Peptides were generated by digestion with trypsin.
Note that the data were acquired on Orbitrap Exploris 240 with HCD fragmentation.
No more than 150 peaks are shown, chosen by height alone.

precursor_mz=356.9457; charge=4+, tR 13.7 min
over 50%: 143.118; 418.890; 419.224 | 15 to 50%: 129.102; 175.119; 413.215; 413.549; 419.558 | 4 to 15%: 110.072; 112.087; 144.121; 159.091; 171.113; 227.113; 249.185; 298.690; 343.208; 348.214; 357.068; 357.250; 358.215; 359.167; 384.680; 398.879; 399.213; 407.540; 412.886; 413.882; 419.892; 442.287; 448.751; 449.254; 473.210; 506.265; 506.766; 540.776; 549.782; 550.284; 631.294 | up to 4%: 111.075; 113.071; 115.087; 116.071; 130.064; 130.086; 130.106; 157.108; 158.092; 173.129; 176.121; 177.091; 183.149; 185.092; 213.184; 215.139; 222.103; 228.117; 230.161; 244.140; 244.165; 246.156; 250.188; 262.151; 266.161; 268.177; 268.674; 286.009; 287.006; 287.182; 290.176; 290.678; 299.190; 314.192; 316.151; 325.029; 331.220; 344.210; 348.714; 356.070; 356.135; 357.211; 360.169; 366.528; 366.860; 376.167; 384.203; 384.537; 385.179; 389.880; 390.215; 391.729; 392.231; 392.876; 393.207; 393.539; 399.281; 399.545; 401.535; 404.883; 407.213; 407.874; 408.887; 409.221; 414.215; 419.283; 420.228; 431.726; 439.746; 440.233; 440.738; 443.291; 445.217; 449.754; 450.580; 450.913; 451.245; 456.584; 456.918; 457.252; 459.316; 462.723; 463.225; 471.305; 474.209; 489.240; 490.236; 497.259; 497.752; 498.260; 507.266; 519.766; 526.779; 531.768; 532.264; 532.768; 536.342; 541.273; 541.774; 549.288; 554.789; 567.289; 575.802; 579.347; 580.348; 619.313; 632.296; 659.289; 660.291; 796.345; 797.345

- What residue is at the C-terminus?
  It is arginine (R).

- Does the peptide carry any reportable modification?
  Nope.

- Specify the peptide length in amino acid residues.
  11 residues.

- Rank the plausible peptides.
  GISRDNWHKRR (prob. 0.99)

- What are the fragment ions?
  110.072	Imm-H
111.075	Imm-H M+1
112.087	Imm-R-NH3
143.118	a2
144.121	a2 M+1
157.108	y1-H2O
158.092	y1-NH3
159.091	Imm-W
171.113	b2
175.119	y1
176.121	y1 M+1
230.161	y3²⁺
244.140	SR internal
266.161	HK internal
290.176	y4-NH3²⁺
290.678	y4-NH3²⁺ M+1
298.690	y4²⁺
299.190	y4²⁺ M+1
314.192	y2-NH3
331.220	y2
359.167	SRD internal
360.169	SRD internal M+1
389.880	y8³⁺
390.215	y8³⁺ M+1
391.729	y5²⁺
392.231	y5²⁺ M+1
418.890	y9³⁺
419.224	y9³⁺ M+1
419.558	y9³⁺ M+2
419.892	y9³⁺ M+3
442.287	y3-NH3
443.291	y3-NH3 M+1
448.751	y6²⁺
449.254	y6²⁺ M+1
449.754	y6²⁺ M+2
456.584	y10³⁺
456.918	y10³⁺ M+1
457.252	y10³⁺ M+2
459.316	y3
473.210	SRDN internal
474.209	SRDN internal M+1
497.259	y7-H2O²⁺
497.752	y7-NH3²⁺
506.265	y7²⁺
506.766	y7²⁺ M+1
507.266	y7²⁺ M+2
575.802	y8-NH3²⁺
579.347	y4-NH3
580.348	y4-NH3 M+1
619.313	y9-NH3²⁺

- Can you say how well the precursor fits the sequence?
  The calculated m/z is 356.9459, so the error is -0.6 ppm.

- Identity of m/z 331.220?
  Assignment for m/z 331.220: y2, i.e. the last 2 residues (RR), charge 1+.